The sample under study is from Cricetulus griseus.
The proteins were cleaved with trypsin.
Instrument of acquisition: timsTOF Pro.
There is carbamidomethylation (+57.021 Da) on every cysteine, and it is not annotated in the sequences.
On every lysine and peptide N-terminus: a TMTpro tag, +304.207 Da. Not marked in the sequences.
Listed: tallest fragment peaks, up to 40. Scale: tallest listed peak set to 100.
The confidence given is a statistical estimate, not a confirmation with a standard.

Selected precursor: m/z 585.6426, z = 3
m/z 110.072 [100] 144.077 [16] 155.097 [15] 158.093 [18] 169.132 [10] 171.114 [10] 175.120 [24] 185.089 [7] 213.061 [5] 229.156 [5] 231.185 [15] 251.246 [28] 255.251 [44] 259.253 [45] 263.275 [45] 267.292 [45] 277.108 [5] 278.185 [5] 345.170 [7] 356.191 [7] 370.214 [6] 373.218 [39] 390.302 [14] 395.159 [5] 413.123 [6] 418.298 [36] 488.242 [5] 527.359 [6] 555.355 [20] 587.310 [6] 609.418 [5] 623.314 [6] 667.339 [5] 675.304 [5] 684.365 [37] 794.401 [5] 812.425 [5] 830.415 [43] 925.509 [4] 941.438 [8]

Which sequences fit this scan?
IHCDLQPVDPTR
Reliability: 99%

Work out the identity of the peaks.
ion	m/z
y1	175.12
y3	373.22
y4	488.24
y5	587.31
y6	684.37
y7	812.43
y8	925.51
b1	418.30
b2	555.36
b2^2	278.19
b4	830.42
y1-NH3	158.09
y3-NH3	356.19
y6-NH3	667.34
a1	390.30
a2	527.36
int HCD	413.12
imm. H	110.07

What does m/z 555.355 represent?
m/z: 555.355 | Ion: b2 | Description: the first 2 residues (IH), charge 1+

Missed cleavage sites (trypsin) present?
It has none.

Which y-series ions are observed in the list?
y1, y3, y4, y5, y6, y7 and y8.

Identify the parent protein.
Endoglin (Eng, A0A8C2MBV1), residues 28 to 39.